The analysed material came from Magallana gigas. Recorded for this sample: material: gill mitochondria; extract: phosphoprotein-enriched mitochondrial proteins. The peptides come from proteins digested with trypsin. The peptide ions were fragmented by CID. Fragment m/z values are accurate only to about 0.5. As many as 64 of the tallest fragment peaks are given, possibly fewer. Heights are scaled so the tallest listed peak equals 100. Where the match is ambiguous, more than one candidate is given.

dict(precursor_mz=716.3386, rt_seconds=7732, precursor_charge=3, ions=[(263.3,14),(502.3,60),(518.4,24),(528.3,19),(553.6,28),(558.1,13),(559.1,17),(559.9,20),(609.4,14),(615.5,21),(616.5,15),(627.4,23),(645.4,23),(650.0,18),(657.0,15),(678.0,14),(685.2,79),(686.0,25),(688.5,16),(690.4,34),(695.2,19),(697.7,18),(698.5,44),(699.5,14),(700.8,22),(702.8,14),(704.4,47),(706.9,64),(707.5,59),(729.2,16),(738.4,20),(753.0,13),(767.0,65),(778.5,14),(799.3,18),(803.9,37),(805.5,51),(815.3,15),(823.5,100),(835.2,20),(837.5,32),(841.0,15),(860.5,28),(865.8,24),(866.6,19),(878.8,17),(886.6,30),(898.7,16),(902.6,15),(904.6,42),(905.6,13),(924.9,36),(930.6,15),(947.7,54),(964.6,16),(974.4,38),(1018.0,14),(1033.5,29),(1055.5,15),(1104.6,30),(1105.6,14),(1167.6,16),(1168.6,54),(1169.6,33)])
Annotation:
  502.3 y4
  615.5 y5 +I
  778.5 y6 +Y
  835.2 y7 +G
  964.6 y8 +E
  729.2 y12^2
  878.8 y15^2 +DAL
  263.3 b2 +DF
  1055.5 b9
  528.3 b9^2
  657.0 b11^2 +QE
  685.2 b12^2 +G
  767.0 b13^2 +Y
  823.5 b14^2 +I
Possible peptides:
#1 DFEDALHQVQEGYIPETR (prob. 0.99)
Modifications: none
Formula: C94H139N25O33
Calculated mass: 2145.9967 Da
Share of listed intensity explained: 26%
Cleavages seen: 9 of 17
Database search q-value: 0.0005
Protein's organism: Magallana gigas
Residues whose order the peaks leave open: D1-F2, D4-L6, H7-V9, P15-R18